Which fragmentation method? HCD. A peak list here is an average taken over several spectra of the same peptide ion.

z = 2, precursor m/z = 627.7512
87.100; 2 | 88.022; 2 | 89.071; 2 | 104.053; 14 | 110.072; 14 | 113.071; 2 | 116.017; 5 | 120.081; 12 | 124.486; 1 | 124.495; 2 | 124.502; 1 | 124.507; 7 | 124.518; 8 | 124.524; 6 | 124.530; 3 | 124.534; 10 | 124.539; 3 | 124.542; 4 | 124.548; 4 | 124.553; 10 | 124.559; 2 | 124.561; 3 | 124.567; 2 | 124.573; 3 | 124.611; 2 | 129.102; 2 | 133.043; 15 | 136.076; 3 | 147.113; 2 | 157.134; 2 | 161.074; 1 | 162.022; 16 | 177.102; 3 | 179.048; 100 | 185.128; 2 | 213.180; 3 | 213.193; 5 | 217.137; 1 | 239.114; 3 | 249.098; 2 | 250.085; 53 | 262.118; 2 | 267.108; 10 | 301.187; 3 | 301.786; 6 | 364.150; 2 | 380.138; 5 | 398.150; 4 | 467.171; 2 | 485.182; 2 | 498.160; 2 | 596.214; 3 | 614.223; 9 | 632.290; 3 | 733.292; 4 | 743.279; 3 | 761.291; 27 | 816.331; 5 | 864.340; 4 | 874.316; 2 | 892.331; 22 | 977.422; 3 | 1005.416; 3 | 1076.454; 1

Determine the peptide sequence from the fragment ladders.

A neutral mass of 1253.488 Da follows from the precursor at m/z 627.7512 with charge 2+.

b series (read from the N-terminus; start 1.007, a proton):
b2 267.108: +266.101 = a gap consistent with E + H
b3 398.150: +131.042 = M
b4 485.182: +87.032 = S
b5 614.223: +129.041 = E
b6 761.291: +147.068 = F
b7 892.331: +131.040 = M
b8 1005.416: +113.085 = L/I
b9 1076.454: +71.038 = A
From the last b ion to the whole peptide (MH+ - H2O): 160.03 = a gap consistent with C + G

Together the steps give {266.101}MSEFMLA{160.03}, with each open stretch written as its mass. Any L could be I.

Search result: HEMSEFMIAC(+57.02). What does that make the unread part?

- HE: calculated 266.102, observed 266.101
- C(+57.02): calculated 160.031, observed 160.03
Whole peptide: calculated 1253.488 Da, measured 1253.488.

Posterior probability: 99%
Fragment ions:
104.053	imm M
110.072	imm H
120.081	imm F
133.043	imm C(cam)
157.134	IA-CO internal
179.048	y1
185.128	IA internal
239.114	a2
249.098	b2-H2O
250.085	y2
267.108	b2
364.150	SEF internal
380.138	b3-H2O
398.150	b3
467.171	b4-H2O
485.182	b4
596.214	b5-H2O
614.223	b5
733.292	a6
743.279	b6-H2O
761.291	b6
864.340	a7
874.316	b7-H2O
892.331	b7
977.422	a8
1005.416	b8
1076.454	b9